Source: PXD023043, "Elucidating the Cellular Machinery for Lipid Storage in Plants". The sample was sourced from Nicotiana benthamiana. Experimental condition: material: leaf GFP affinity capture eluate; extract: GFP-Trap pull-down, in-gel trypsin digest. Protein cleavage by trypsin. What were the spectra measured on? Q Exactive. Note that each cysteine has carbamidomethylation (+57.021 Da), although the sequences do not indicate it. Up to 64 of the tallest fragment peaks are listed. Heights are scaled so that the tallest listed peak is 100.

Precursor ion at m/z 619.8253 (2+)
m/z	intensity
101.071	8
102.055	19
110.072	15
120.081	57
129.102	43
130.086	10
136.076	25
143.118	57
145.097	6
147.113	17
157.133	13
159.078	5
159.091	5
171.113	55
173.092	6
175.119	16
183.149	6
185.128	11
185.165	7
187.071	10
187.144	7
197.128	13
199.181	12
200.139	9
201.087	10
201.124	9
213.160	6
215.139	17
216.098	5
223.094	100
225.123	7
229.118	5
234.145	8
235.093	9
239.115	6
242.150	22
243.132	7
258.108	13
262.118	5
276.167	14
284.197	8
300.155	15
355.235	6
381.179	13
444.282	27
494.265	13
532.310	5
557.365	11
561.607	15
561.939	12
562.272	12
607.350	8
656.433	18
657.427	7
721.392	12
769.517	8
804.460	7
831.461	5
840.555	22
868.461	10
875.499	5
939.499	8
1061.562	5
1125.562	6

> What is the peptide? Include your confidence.
LGEAFNLLM[+15.9949]SK
Certainty: very strong

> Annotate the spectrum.
imm. E 102.055, imm. F 120.081, y1-H2O 129.102, y1-NH3 130.086, a2 143.118, y1 147.113, b2 171.113, y2 234.145, GEA internal 258.108, b3 300.155, y3 381.179, y4 494.265, y5 607.350, y6 721.392, y7-CH4SO 804.460, y7 868.461, y8-CH4SO 875.499, y8 939.499, y10-CH4SO 1061.562, y10 1125.562